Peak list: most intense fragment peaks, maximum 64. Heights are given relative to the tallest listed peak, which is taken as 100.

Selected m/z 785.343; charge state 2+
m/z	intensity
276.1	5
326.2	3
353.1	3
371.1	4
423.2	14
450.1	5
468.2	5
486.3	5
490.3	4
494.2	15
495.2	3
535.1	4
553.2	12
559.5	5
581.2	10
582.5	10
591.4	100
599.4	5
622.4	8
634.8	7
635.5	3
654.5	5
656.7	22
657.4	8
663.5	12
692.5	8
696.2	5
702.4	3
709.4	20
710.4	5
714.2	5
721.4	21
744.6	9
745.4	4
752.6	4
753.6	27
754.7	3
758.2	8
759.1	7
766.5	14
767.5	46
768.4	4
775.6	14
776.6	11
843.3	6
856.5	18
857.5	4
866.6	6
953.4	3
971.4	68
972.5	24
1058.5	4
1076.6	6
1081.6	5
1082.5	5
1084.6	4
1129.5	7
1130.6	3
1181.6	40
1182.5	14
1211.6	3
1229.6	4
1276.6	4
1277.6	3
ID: EDGSPIDM(ox)SQAFTR
Estimated confidence: firm
PTMs: oxidation on M8 | Chemical formula: C64H100N18O26S | Explained intensity: 60% | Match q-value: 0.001 | Precursor neutral mass: 1568.671 Da
Annotated peaks: y2 (276.1), b4-18 (371.1), y3 (423.2), b5-18 (468.2), y4 (494.2), y4 iso1 (495.2), b6-18 (581.2), y10-18^2 (582.5), y10^2 (591.4), b6 (599.4), y5 (622.4), y11^2 (634.8), y12^2 (663.5), b7-18 (696.2), y6 (709.4), y6 iso1 (710.4), b7 (714.2), b8-18 (843.3), y7 (856.5), y7 iso1 (857.5), y8-18 (953.4), y8 (971.4), y8 iso1 (972.5), b10-18 (1058.5), b10 (1076.6), y9 (1084.6), b11-18 (1129.5), b11-18 iso1 (1130.6), y10 (1181.6), y10 iso1 (1182.5), b12-18 (1276.6)

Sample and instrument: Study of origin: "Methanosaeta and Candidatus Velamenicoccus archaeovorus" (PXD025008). Sample details: run type: fraction series; organism: Methanosaeta and Candidatus Velamenicoccus archaeovorus (enrichment culture); material: cells; medium: methanogenic medium with limonene as carbon source; fraction: gel slice 10. Enzyme: trypsin. Note that the data were acquired on LTQ Orbitrap Velos with CID fragmentation. Fragments were measured at unit resolution, so match them within 0.5 m/z.